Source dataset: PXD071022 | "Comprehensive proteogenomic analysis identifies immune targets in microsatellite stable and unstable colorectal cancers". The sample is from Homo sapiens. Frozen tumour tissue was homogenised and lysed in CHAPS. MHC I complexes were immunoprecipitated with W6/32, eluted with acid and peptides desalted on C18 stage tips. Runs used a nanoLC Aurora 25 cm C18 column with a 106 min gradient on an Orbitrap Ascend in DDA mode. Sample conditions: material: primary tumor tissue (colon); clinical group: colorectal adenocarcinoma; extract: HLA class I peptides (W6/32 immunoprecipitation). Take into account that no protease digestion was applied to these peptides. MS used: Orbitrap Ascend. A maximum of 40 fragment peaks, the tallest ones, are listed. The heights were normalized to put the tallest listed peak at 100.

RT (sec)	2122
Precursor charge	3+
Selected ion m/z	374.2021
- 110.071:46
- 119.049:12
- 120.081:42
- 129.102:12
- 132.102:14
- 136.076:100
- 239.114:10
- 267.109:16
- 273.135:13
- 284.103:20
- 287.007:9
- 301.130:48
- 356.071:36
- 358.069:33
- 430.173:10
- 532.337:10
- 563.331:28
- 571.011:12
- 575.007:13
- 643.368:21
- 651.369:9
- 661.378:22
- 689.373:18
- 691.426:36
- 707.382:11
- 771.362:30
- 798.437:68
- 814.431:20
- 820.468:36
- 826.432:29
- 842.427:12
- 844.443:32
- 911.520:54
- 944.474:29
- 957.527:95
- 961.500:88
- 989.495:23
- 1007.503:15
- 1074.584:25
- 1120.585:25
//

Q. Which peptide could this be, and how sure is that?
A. YHEKGRAFL [99%]

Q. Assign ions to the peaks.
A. 110.071 -> imm H | 120.081 -> imm F | 132.102 -> y_1 | 136.076 -> imm Y | 239.114 -> int. HE-CO | 267.109 -> int. HE | 273.135 -> a_2 | 301.130 -> b_2 | 430.173 -> b_3 | 563.331 -> y_5 | 691.426 -> y_6 | 814.431 -> a_7 | 820.468 -> y_7 | 842.427 -> b_7 | 957.527 -> y_8 | 961.500 -> a_8 | 989.495 -> b_8 | 1120.585 -> precursor

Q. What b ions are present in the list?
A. b2, b3, b7 and b8.

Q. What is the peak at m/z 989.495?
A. The peak at m/z 989.495 is b_8: the first 8 residues (YHEKGRAF), charge 1+.

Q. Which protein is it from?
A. NEDD8 ultimate buster 1 (NUB1, Q9Y5A7), residues 239 to 247.